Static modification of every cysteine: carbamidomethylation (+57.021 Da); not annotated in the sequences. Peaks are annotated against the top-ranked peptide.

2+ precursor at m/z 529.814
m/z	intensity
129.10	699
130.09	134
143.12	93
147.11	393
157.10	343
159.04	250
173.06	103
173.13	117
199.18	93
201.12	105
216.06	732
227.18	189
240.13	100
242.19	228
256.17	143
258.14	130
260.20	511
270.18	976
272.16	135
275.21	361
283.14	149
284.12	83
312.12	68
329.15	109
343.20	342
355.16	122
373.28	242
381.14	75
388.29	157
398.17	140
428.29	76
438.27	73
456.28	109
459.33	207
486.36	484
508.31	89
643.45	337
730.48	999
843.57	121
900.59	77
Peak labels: 147.11 [y1], 275.21 [y2], 388.29 [y3], 459.33 [y4], 643.45 [y6], 730.48 [y7], 843.57 [y8], 900.59 [y9], 159.04 [b1], 216.06 [b2], 329.15 [b3], 129.10 [y1-H2O], 130.09 [y1-NH3], 312.12 [b3-NH3], 398.17 [b4-H2O], 173.13 [int LS-CO], 201.12 [int LS], 240.13 [int GLS-H2O], 242.19 [int LK], 256.17 [int LAA], 258.14 [int GLS], 272.16 [int SLA], 343.20 [int SLAA]
Possible peptides:
1. (+43.01)-N(+0.98)GLSLAALKK - secure
PTMs: carbamylation on the N-terminus and deamidation on N1
Formula: C46H83N13O15
Theoretical neutral mass: 1057.6132 Da
Explained intensity: 61%
From protein: Histone H1.5 (H1-5, P16401)
Residues: 58-67
Protein's organism: Homo sapiens
Residues the ladder does not order: L5-A6

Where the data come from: Sample source (organism): Homo sapiens. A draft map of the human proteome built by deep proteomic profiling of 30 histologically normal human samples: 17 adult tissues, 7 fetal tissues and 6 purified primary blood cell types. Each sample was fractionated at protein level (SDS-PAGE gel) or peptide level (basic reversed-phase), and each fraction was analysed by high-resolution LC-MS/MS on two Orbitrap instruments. Recorded for this sample: clinical group: histologically normal; time: adult; material: CD4+ T cells; extract: basic reversed-phase peptide fractionation; method: basic reversed-phase fractionation, LTQ Orbitrap Elite; fraction: 11. For digestion, trypsin was used. Fragmentation technique: HCD.